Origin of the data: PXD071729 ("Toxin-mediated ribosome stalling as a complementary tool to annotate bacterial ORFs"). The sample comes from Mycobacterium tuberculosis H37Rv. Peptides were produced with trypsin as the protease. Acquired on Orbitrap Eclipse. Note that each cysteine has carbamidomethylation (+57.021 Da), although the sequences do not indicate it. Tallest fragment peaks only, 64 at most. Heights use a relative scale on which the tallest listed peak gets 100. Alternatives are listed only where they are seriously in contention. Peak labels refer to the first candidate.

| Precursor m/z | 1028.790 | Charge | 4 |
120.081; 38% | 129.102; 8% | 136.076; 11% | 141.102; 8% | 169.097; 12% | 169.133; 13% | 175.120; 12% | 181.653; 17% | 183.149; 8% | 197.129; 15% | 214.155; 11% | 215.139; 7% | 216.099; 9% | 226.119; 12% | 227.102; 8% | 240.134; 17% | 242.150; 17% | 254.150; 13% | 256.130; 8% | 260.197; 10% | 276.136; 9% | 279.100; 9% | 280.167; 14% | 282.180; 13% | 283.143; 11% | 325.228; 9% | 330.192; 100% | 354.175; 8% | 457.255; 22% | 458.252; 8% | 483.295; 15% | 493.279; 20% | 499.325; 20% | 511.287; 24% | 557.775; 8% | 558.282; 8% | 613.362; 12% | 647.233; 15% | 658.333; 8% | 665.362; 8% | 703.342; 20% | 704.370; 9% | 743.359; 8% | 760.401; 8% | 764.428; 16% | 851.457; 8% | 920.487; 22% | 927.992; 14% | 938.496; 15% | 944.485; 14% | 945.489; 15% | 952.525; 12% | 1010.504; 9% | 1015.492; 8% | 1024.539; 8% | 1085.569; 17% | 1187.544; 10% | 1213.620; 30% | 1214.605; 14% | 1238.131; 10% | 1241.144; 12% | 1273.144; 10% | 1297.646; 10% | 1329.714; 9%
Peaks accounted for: y2 +LK 260.197 | y5 +PAA 499.325 | y6 +N 613.362 | y7 +M(+15.99) 760.401 | y18(2+) 927.992 | y24(2+) 1273.144 | b2 +AP 169.097 | b3 +A 240.134 | b6 +GTL 511.287 | b8 +PG 665.362 | b9 +V 764.428 | b10 +S 851.457 | b11 +S 938.496 | b12 +F 1085.569 | b13 +Q 1213.620 | y1-H2O 129.102 | b6-H2O 493.279 | b11-H2O 920.487 | a2 141.102 | a6 483.295 | precursor-NH3(4+) 1024.539 | PAG internal 226.119 | PGV internal 254.150 | NPA internal 283.143 | NPAA internal 354.175 | Imm-F 120.081 | Imm-Y 136.076
First choice: APAGTLPGVSSFQIQIADYDILTAGDRPDVLVAM(+15.99)NPAALK [probable]
PTMs: oxidation on M34
Formula: C183H295N47O58S
Calculated mass: 4111.1300 Da
Backbone bonds with an ion: 15 of 39
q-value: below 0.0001
Taxon: Mycobacterium tuberculosis
Measured neutral mass: 4111.131 Da